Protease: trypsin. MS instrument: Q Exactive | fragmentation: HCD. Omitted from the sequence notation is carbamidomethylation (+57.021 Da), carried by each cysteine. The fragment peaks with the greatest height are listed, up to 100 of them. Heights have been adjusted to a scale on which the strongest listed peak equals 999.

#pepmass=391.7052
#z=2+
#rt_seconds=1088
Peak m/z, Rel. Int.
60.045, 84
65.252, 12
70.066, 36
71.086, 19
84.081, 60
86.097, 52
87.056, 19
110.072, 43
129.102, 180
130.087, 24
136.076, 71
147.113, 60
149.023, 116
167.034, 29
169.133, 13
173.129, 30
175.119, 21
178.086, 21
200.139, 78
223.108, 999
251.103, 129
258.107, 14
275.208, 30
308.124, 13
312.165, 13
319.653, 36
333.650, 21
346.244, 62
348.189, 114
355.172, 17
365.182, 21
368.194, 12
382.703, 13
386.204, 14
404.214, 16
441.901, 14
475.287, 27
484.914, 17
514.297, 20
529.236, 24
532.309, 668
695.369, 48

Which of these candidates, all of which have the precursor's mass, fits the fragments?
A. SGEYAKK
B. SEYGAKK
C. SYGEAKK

The peptide is SYGEAKK (C). Matched fragment ions of the b and y series: 5 for A, 5 for B and 9 for C.

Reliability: near certain, 99%
Assigned peaks:
60.045: a1
84.081: immonium K-NH3
129.102: y1-H2O
130.087: y1-NH3
136.076: immonium Y
147.113: y1
200.139: internal AK
223.108: a2
251.103: b2
258.107: internal GEA
275.208: y2
308.124: b3
346.244: y3
348.189: y6++
382.703: prec-H2O++
386.204: internal GEAK
475.287: y4
514.297: y5-H2O
532.309: y5
695.369: y6